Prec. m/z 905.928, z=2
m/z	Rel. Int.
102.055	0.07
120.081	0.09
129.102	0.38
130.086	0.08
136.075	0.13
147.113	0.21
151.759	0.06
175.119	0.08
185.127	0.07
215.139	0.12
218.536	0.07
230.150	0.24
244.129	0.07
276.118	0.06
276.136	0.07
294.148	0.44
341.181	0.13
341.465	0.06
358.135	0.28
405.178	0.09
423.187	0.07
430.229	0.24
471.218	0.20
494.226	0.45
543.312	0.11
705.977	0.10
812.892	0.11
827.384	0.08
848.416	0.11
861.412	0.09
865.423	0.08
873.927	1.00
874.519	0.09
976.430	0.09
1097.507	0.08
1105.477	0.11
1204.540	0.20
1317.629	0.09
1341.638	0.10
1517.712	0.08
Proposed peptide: DAGNLDKFDEVIAEM[+15.9949]K
Estimated probability: 0.99
Modifications: oxidation on M15 | Chemical formula: C77H123N19O29S | Calculated monoisotopic mass: 1809.8455 Da | Intensity explained: 82% | Cleavages seen: 13 of 15 | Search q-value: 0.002
Identified fragments: y1 at 147.113 | y2 at 294.148 | y3 at 423.187 | y4 at 494.226 | y9 at 1097.507 | y14 2+ at 812.892 | y15 2+ at 848.416 | b4 at 358.135 | b5 at 471.218 | b8 at 861.412 | b9 at 976.430 | b10 at 1105.477 | b11 at 1204.540 | b12 at 1317.629 | b14 at 1517.712 | y1-H2O at 129.102 | y1-NH3 at 130.086 | y2-CH4SO at 230.150 | y2-H2O at 276.136 | y3-H2O at 405.178 | y4-CH4SO at 430.229 | y5-CH4SO at 543.312 | parent-CH4SO 2+ at 873.927 | internal-IA at 185.127 | internal-DK at 244.129 | imm(E) at 102.055 | imm(F) at 120.081

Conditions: Sample conditions: organism: microbial mat metagenome (Epsilon- and Gammaproteobacteria); material: filamentous microbial biofilm; setting: shallow-water marine gas vent, about 3 m depth; extract: total protein, Laemmli buffer and urea, in-gel trypsin digest; method: label-free nanoLC-MS/MS, C18, Q Exactive HF, data-dependent acquisition. enzyme=trypsin.